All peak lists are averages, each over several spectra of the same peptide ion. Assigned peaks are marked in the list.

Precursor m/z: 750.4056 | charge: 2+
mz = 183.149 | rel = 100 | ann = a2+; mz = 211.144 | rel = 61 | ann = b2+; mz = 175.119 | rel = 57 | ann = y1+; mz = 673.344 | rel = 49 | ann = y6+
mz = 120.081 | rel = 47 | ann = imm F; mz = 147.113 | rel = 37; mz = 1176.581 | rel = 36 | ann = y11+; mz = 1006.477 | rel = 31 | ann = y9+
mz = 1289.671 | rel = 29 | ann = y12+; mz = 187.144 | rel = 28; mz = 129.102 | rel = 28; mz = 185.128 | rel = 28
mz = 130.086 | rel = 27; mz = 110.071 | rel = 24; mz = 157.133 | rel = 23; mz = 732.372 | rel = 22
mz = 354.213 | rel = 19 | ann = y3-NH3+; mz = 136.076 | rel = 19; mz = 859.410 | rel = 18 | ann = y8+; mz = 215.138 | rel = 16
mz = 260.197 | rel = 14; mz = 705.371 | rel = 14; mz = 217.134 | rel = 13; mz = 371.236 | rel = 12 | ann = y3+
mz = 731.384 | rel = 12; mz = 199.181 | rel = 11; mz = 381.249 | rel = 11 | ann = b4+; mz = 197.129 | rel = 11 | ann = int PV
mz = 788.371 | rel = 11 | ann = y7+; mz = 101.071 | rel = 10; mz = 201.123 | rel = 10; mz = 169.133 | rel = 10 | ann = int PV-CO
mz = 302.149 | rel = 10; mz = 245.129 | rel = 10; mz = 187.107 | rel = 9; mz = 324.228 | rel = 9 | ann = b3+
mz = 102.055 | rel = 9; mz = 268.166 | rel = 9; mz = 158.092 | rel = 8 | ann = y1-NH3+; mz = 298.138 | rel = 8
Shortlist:
1) PLLGLFADGNMPVR [confident]
Modifications: none
Monoisotopic mass: 1498.7966 Da
Intensity explained: 57%
Backbone bonds with an ion: 9 of 13
Taxon: Escherichia coli
Order taken from the database: P1-L2, G9-M11, P12-V13

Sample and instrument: In terms of species, the sample is from Escherichia coli. Fragmentation used: HCD.